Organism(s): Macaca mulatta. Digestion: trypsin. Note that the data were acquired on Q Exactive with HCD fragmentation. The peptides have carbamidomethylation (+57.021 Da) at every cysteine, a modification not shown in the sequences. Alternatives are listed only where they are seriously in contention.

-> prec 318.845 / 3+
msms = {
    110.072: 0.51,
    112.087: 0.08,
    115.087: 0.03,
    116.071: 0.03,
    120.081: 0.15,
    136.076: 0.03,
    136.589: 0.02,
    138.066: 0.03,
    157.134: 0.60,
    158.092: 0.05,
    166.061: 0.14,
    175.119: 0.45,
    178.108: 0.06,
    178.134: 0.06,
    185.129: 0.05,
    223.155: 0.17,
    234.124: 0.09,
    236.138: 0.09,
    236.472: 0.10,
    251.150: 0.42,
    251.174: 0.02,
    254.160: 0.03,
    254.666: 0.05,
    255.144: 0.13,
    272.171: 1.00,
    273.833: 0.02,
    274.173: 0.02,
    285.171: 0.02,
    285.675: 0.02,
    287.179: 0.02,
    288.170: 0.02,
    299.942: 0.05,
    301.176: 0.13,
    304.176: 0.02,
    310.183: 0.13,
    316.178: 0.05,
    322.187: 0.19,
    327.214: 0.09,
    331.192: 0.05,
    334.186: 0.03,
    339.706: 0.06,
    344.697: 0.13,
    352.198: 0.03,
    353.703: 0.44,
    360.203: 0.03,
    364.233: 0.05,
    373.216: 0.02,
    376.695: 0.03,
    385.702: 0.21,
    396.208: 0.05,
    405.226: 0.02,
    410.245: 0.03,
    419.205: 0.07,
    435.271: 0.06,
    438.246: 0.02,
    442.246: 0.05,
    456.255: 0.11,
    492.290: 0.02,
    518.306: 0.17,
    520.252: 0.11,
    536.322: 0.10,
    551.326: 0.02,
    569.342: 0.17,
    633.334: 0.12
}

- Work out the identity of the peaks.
  - y1 +R, 175.119
- y2 +P, 272.171
- y2++, 136.589
- y3 +M[+15.9949], 419.205
- y4 +T, 520.252
- y5 +L, 633.334
- y6++ +H, 385.702
- y7++ +I, 442.246
- b2 +AI, 185.129
- b3 +H, 322.187
- b4 +L, 435.271
- b5 +T, 536.322
- y1-NH3, 158.092
- y2-H2O, 254.160
- y2-NH3, 255.144
- y4-CH4SO, 456.255
- y5-CH4SO, 569.342
- y6-CH4SO++, 353.703
- y6-H2O++, 376.695
- y7-CH4SO++, 410.245
- b3-H2O, 304.176
- b5-H2O, 518.306
- a2, 157.134
- internal-IH-CO, 223.155
- internal-IH, 251.150
- internal-HLT-H2O, 334.186
- internal-HLT, 352.198
- internal-IHL, 364.233
- Imm-H, 110.072
- Imm-R-NH3, 112.087

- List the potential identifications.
  1) AIHLTM[+15.9949]PR	very high

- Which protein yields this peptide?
  Angiotensinogen (AGT, G7MFR4), residues 376 to 383.

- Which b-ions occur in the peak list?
  b2, b3, b4 and b5.

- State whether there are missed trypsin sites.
  It has none.